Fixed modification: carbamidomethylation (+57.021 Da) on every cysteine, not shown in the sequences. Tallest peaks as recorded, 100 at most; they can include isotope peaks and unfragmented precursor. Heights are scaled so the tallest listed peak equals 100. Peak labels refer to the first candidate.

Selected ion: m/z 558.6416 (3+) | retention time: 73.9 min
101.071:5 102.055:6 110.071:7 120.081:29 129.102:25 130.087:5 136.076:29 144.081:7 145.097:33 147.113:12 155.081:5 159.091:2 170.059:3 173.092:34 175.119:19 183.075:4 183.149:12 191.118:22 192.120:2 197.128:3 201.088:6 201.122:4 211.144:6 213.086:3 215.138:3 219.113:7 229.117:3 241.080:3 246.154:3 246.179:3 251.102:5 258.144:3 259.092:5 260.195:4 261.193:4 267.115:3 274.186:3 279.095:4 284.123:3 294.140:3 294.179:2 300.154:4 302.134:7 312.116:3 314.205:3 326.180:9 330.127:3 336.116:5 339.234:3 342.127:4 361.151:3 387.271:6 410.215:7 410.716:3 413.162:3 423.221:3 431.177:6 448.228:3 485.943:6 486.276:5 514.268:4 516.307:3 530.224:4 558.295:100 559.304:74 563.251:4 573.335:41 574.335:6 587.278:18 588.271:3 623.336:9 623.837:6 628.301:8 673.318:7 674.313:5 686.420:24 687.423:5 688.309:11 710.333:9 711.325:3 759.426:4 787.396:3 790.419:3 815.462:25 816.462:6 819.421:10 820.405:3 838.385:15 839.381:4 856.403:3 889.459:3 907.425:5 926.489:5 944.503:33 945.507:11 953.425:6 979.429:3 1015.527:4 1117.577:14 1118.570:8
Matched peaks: 102.06 [imm E] | 120.08 [imm F] | 129.10 [y1-H2O] | 130.09 [y1-NH3] | 147.11 [y1] | 191.12 [a2] | 192.12 [a2 13C] | 219.11 [b2] | 260.20 [y2] | 485.94 [y13(3+)] | 486.28 [y13(3+) 13C] | 623.34 [y11(2+)] | 623.84 [y11(2+) 13C] | 820.41 [y7] | 907.43 [y8] | 1117.58 [y10] | 1118.57 [y10 13C]
Possible identities: {"AFPIKPISNDETTLK": "90%"}
Modified residues: none
Error: -0.4 ppm
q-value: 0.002
Observed mass: 1672.903 Da

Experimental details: The peptides result from digestion with trypsin. Frag. method: HCD.